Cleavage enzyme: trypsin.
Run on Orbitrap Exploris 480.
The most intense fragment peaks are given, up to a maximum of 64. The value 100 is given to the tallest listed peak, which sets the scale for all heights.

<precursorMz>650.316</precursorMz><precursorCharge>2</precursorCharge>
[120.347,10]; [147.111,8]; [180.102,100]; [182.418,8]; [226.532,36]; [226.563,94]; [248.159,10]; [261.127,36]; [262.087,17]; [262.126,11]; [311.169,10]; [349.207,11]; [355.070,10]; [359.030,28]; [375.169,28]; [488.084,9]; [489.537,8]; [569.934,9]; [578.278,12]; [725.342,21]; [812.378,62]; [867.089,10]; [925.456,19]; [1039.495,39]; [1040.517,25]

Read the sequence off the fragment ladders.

Converting the precursor at m/z 650.316 (2+) to neutral mass gives 1298.617 Da.

Here is the y series, read from the C-terminus and starting from water plus a proton (19.018):
y1 147.111: +128.093 = K
y2 248.159: +101.048 = T
y3 349.207: +101.048 = T
y5 578.278: +229.071 = a mass that would fit D + N
y6 725.342: +147.064 = F
y7 812.378: +87.036 = S
y8 925.456: +113.078 = L/I
y9 1039.495: +114.039 = N
From the last y ion up to MH+: 260.13 = a mass that would fit L/I + M(+15.99), or P + Y

The b-ion series, read from the N-terminus, with a start of 1.007 (one proton):
b2 261.127: +260.120 = a mass that would fit L/I + M(+15.99), or P + Y
b3 375.169: +114.042 = N

Sequence with mass gaps: <gap 260.120>NLSF<gap 229.071>TTK. L is written for L/I.

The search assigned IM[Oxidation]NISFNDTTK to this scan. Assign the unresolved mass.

260.120 Da is IM[Oxidation], whose residues add up to 260.119.
229.071 Da is ND, whose residues add up to 229.070.
Peptide mass: 1298.618 Da (calculated).

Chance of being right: 0.99
Fragment assignments: 147.111 [y1]; 248.159 [y2]; 261.127 [b2]; 311.169 [b3-CH4SO]; 349.207 [y3]; 375.169 [b3]; 578.278 [y5]; 725.342 [y6]; 812.378 [y7]; 925.456 [y8]; 1039.495 [y9]